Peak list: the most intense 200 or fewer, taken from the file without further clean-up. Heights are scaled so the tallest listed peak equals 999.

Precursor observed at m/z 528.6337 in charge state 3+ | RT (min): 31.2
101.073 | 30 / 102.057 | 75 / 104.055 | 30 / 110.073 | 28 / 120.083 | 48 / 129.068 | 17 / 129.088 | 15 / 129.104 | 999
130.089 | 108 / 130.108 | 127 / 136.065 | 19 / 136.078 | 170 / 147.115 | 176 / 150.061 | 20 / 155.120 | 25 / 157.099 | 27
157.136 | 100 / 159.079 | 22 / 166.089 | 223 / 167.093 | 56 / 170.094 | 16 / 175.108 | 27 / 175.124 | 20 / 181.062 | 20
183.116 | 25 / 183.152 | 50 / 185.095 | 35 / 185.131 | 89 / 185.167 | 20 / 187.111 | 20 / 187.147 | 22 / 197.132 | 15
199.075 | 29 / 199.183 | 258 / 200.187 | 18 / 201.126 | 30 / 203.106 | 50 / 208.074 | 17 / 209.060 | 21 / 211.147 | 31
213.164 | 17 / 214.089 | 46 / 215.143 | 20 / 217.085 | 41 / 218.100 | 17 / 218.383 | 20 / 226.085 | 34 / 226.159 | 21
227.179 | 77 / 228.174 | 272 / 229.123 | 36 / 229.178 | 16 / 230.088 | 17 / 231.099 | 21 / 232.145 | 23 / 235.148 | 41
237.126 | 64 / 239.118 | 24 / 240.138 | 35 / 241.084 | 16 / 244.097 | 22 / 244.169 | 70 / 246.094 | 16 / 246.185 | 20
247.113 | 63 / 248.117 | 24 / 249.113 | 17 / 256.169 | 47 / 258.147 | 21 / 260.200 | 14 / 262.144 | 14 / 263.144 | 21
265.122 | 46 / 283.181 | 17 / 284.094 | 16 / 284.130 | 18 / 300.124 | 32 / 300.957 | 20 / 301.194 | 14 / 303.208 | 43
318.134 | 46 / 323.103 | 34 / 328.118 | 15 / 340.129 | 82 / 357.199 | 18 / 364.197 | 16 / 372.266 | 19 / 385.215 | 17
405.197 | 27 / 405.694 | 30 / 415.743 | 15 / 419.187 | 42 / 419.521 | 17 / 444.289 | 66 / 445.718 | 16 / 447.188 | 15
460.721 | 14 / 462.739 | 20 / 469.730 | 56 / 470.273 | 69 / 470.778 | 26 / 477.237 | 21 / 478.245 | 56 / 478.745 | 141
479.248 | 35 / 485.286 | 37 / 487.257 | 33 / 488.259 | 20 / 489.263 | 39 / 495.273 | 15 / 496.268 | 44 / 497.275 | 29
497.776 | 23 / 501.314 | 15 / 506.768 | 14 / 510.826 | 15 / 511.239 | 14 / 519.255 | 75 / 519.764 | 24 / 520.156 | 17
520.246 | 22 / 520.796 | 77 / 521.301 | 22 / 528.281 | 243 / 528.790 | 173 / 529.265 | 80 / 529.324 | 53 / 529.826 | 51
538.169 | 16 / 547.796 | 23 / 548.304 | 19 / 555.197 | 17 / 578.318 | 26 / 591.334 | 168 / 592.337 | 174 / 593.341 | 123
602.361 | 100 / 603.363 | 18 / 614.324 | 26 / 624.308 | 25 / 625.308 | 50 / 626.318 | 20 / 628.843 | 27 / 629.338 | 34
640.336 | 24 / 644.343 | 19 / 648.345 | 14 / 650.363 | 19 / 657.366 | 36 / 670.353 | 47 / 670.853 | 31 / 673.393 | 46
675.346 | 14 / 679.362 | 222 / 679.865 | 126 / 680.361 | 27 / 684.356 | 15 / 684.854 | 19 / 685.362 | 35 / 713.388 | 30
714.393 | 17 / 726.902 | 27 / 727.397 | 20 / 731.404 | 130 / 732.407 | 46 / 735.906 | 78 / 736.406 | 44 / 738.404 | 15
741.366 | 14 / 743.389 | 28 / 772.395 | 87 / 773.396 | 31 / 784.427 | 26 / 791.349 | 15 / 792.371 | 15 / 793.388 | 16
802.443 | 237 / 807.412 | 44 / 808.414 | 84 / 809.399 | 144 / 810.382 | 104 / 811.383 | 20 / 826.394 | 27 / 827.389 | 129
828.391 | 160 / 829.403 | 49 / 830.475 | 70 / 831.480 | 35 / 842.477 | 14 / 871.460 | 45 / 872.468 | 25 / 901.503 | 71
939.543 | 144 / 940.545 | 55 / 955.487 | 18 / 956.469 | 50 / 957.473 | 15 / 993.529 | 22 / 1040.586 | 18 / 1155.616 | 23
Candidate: ILTTDTPGKQPEGVK (0.99)
Modifications: none | Explained intensity: 33% | Backbone bonds with an ion: 11 of 14 | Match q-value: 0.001 | Measured neutral mass: 1582.879 Da | Order not shown by the fragments: G8-K9, Q10-E12
Fragment assignments:
ion	m/z
Imm-Q	101.07
Imm-E	102.06
y1-18	129.10
y1-17	130.09
y1-18+i	130.11
y1	147.12
a2	199.18
a2+i	200.19
b2	227.18
y2-18	228.17
y2-18+i	229.18
y2	246.19
y3	303.21
y9^2	470.27
y9^2+i	470.78
y10^2	520.80
y10^2+i	521.30
y11^2	578.32
y12^2	628.84
y6-17	640.34
y6	657.37
y13-18^2	670.35
y13-18^2+i	670.85
y13^2	679.36
y13^2+i	679.87
y13^2+2i	680.36
y14-18^2	726.90
y14-18^2+i	727.40
y14^2	735.91
y14^2+i	736.41
y8	842.48
y9	939.54
y9+i	940.55
y10	1040.59
y11	1155.62

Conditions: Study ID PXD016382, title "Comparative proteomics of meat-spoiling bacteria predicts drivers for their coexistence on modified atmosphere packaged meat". For digestion, trypsin was used. The measurements used Q Exactive HF-X as the mass spectrometer and HCD for fragmentation.